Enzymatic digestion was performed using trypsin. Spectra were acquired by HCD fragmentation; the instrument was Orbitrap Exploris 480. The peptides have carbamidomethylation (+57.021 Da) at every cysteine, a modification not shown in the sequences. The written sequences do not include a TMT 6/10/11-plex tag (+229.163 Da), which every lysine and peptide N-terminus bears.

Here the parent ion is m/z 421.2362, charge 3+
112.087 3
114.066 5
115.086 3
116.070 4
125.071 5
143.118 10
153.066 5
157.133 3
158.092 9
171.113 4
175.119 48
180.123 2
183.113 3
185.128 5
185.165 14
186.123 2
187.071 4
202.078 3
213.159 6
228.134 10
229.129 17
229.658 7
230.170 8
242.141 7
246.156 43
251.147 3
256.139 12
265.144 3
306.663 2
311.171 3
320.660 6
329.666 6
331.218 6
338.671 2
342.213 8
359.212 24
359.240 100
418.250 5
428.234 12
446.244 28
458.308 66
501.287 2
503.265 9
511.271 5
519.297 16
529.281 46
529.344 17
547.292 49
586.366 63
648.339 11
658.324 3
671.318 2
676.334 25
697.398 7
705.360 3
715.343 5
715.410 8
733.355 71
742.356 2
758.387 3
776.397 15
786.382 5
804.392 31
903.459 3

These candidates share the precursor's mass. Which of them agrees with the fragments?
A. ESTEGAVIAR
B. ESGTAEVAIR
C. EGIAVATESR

A

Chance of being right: 99%
Identified fragments: 359.240 (y3), 733.355 (b5), 458.308 (y4), 586.366 (y6), 547.292 (b3), 175.119 (y1), 529.281 (b3-H2O), 246.156 (y2), 804.392 (b6), 446.244 (b2), 676.334 (b4), 359.212 (b1), 229.129 (y2-NH3), 529.344 (y5), 519.297 (a3), 776.397 (a6), 185.165 (internal VI-CO), 428.234 (b2-H2O), 648.339 (a4), 228.134 (internal GAV), 143.118 (internal AV-CO), 158.092 (y1-NH3), 342.213 (y3-NH3), 230.170 (tag ion), 715.410 (y7), 229.658 (y4++), 697.398 (y7-H2O), 331.218 (a1), 213.159 (internal VI), 185.128 (internal IA), 715.343 (b5-H2O), 786.382 (b6-H2O), 418.250 (a2), 187.071 (internal EG), 171.113 (internal AV), 658.324 (b4-H2O), 157.133 (internal IA-CO), 705.360 (a5), 112.087 (imm R-NH3), 903.459 (b7), 180.123 (y3++)